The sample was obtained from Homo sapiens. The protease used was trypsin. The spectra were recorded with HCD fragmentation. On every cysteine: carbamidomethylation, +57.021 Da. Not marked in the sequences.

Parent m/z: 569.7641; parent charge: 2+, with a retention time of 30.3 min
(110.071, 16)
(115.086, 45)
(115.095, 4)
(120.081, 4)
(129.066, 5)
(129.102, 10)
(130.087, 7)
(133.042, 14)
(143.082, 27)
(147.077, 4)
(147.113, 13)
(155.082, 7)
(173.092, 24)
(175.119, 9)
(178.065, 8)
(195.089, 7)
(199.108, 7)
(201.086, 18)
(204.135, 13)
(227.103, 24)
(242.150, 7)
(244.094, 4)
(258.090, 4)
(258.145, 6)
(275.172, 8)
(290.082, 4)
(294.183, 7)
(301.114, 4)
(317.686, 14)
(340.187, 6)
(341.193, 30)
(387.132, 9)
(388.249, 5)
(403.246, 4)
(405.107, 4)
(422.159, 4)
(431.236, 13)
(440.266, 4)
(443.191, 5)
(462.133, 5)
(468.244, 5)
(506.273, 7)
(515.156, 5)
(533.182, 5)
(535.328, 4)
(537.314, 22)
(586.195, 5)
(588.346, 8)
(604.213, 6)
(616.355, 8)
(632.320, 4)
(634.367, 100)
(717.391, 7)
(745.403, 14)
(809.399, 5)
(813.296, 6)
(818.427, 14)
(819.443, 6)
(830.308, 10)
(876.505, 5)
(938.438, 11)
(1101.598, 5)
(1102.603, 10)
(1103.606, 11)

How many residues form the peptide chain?
Number of residues: 9.

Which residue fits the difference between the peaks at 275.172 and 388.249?
Gap 113.077: leucine or isoleucine (L/I), residue mass 113.084.

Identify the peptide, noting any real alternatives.
AEENCFIQK
Chance of being right: 99%

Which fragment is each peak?
173.092 (a2) | 201.086 (b2) | 133.042 (immonium C(cam)) | 147.113 (y1) | 938.438 (y7) | 129.102 (y1-H2O) | 275.172 (y2) | 130.087 (y1-NH3) | 258.145 (y2-NH3) | 604.213 (b5) | 809.399 (y6) | 388.249 (y3) | 586.195 (b5-H2O) | 120.081 (immonium F) | 535.328 (y4)

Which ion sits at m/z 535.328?
Peak at m/z 535.328, assigned y4: the last 4 residues (FIQK), charge 1+.

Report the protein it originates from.
Complement C3 (C3, P01024), residues 1514 to 1522.

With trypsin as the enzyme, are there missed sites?
The peptide contains none.

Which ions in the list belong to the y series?
y1, y2, y3, y4, y6 and y7.